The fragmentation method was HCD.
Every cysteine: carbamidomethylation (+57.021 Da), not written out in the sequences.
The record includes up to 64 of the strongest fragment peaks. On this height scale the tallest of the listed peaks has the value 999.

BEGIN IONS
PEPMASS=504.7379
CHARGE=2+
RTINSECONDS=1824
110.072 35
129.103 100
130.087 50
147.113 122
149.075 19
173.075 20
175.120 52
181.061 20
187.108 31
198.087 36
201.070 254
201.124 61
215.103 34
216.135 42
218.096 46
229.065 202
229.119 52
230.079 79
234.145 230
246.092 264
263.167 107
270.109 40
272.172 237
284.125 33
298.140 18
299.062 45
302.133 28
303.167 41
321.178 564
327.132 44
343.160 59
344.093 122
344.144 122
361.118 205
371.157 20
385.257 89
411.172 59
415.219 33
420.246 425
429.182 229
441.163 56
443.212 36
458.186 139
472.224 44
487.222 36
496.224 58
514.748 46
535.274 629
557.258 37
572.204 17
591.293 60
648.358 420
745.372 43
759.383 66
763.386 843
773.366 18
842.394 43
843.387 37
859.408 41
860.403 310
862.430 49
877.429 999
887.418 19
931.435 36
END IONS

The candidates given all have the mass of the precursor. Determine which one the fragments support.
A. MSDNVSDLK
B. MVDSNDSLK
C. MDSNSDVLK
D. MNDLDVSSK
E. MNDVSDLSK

D

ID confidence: very strong, 99%
Annotation:
m/z 147.113: y1
m/z 234.145: y2
m/z 321.178: y3
m/z 420.246: y4
m/z 535.274: y5
m/z 648.358: y6
m/z 763.386: y7
m/z 877.429: y8
m/z 246.092: b2
m/z 361.118: b3
m/z 129.103: y1-H2O
m/z 130.087: y1-NH3
m/z 216.135: y2-H2O
m/z 303.167: y3-H2O
m/z 745.372: y7-H2O
m/z 860.403: y8-NH3
m/z 229.065: b2-NH3
m/z 344.093: b3-NH3
m/z 572.204: b5-NH3
m/z 218.096: a2
m/z 496.224: prec-NH3++
m/z 187.108: int. VS
m/z 201.124: int. DL-CO
m/z 215.103: int. DV
m/z 229.119: int. DL
m/z 230.079: int. ND
m/z 284.125: int. DVS-H2O
m/z 302.133: int. DVS
m/z 343.160: int. NDL
m/z 344.144: int. DLD
m/z 415.219: int. LDVS
m/z 443.212: int. DLDV
m/z 458.186: int. NDLD